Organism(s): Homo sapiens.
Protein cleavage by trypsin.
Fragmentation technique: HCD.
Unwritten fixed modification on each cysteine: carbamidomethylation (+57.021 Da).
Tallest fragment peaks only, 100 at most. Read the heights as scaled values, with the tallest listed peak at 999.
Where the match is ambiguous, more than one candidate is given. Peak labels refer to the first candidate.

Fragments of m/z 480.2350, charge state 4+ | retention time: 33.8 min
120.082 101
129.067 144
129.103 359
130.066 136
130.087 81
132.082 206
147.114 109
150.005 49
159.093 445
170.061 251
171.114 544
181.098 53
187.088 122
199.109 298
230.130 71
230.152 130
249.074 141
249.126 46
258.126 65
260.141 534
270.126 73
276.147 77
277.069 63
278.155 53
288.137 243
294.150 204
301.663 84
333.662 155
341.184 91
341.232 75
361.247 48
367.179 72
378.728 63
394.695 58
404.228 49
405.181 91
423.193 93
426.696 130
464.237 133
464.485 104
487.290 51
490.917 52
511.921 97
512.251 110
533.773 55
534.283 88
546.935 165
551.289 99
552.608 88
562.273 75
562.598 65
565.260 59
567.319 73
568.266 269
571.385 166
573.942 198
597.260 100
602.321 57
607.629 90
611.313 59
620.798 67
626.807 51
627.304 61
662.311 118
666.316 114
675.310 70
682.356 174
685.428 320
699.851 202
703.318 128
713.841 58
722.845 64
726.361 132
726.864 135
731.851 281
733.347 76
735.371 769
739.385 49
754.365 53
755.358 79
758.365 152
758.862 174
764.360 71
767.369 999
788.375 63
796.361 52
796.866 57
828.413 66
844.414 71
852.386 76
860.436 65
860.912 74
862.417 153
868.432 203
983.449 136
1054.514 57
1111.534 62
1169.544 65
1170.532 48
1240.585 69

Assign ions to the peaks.
147.11 y1 +K
294.15 y2 +M[+15.9949]
423.19 y3 +E
551.29 y4 +K
276.15 y4^2
666.32 y5 +D
333.66 y5^2
852.39 y7 +GE
426.70 y7^2
597.26 y10^2 +PED
675.31 y11^2 +R
731.85 y12^2 +L
767.37 y13^2 +A
511.92 y13^3
573.94 y14^3 +W
607.63 y15^3 +T
199.11 b2 +PT
533.77 b9^2
626.81 b11^2 +GE
129.10 y1-H2O
130.09 y1-NH3
230.15 y2-CH4SO
405.18 y3-H2O
487.29 y4-CH4SO
602.32 y5-CH4SO
301.66 y5-CH4SO^2
394.70 y7-CH4SO^2
565.26 y10-CH4SO^2
699.85 y12-CH4SO^2
722.85 y12-H2O^2
735.37 y13-CH4SO^2
758.37 y13-H2O^2
758.86 y13-NH3^2
181.10 b2-H2O
367.18 b3-H2O
171.11 a2
464.24 parent-CH4SO^4
341.23 int(ALR)
159.09 imm. W
464.49 parent-CH4SO^4 iso1
512.25 y13^3 iso1
627.30 b11^2 iso1

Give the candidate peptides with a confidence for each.
PTWALRPEDGEDKEM[+15.9949]K 0.99